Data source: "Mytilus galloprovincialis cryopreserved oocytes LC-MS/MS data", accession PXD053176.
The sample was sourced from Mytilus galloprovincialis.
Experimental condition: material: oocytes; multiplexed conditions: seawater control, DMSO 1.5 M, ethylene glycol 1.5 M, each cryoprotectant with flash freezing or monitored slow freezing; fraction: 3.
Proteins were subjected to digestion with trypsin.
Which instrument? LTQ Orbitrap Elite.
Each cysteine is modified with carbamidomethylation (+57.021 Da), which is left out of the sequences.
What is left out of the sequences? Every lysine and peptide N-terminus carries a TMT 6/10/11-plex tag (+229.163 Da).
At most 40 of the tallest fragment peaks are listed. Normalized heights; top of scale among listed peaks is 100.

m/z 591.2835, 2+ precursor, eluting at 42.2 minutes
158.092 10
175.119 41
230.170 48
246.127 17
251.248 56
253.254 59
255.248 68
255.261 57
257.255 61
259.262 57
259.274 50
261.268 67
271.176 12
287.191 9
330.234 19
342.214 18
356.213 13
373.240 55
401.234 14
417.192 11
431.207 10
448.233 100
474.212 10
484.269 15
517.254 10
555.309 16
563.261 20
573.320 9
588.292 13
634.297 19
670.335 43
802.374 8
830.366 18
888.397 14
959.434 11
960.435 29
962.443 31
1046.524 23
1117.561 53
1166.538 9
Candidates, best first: {"GNM[Oxidation]AN[Deamidated]CIR": "99%"}
Modifications: oxidation on M3 and deamidation on N5
Precursor error: -0.6 ppm
Backbone bonds with an ion: 6 of 7
Protein match: ADP/ATP translocase (MGAL_10B012675, A0A8B6GV47)
Organism: Mytilus galloprovincialis
Order not fixed by the main ion series: C6-I7
What each peak is: y1-NH3 at 158.092; y1 at 175.119; intact tag at 230.170; y2-NH3 at 271.176; b1 at 287.191; a2 at 373.240; b2 at 401.234; y3-NH3 at 431.207; y3 at 448.233; b3-CH4SO at 484.269; b4-CH4SO at 555.309; y4 at 563.261; y5 at 634.297; b5-CH4SO at 670.335; b6-CH4SO at 830.366